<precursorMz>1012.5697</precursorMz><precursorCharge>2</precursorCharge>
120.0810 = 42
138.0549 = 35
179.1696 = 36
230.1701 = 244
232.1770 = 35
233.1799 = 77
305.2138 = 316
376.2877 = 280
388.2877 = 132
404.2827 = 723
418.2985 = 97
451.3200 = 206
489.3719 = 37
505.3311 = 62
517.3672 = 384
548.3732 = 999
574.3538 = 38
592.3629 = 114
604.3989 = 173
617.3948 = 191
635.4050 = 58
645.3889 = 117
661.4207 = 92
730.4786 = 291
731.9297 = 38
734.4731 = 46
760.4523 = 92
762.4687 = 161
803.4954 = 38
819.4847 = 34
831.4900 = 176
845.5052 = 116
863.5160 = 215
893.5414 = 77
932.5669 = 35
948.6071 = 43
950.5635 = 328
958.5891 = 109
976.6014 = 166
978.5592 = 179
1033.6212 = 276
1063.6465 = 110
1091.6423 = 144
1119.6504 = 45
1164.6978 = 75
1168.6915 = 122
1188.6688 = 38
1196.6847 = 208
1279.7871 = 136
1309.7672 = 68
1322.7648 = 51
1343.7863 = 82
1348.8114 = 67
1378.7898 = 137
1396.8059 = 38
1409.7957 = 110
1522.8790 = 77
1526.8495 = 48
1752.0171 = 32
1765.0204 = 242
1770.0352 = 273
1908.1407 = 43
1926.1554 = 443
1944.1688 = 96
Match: (+304.21)-VISGTTLGYLS(+79.97)PK(+304.21)
Conf.: secure
Lower-ranked matches: none in contention
PTMs: a TMTpro tag on the N-terminus, phosphorylation on S11 and a TMTpro tag on K13
Calculated monoisotopic mass: 2023.1252 Da
Error: -0.2 ppm
Explained intensity: 64%
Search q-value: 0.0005
Source protein: Double-stranded RNA-binding protein Staufen homolog 2 (STAU2, Q9NUL3)
Neutral mass: 2023.125 Da
Annotated peaks:
m/z 305.2138: whole tag
m/z 376.2877: a1+
m/z 404.2827: b1+
m/z 451.3200: y1+
m/z 489.3719: a2+
m/z 517.3672: b2+
m/z 548.3732: y2+
m/z 604.3989: b3+
m/z 617.3948: y3-H3PO4+
m/z 661.4207: b4+
m/z 730.4786: y4-H3PO4+
m/z 734.4731: a5+
m/z 762.4687: b5+
m/z 845.5052: b6-H2O+
m/z 863.5160: b6+
m/z 893.5414: y5-H3PO4+
m/z 948.6071: a7+
m/z 950.5635: y6-H3PO4+
m/z 958.5891: b7-H2O+
m/z 976.6014: b7+
m/z 1033.6212: b8+
m/z 1063.6465: y7-H3PO4+
m/z 1164.6978: y8-H3PO4+
m/z 1168.6915: a9+
m/z 1196.6847: b9+
m/z 1309.7672: b10+
m/z 1322.7648: y10-H3PO4+
m/z 1378.7898: b11-H3PO4+
m/z 1409.7957: y11-H3PO4+
m/z 1522.8790: y12-H3PO4+

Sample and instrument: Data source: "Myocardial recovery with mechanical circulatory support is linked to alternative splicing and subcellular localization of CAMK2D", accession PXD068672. This one is from Homo sapiens. Sample details: material: left ventricular myocardium. Protein digestion was performed with trypsin. The data come from Q Exactive HF-X. Processing: isotope clusters collapsed and converted to charge 1; other peaks left as measured.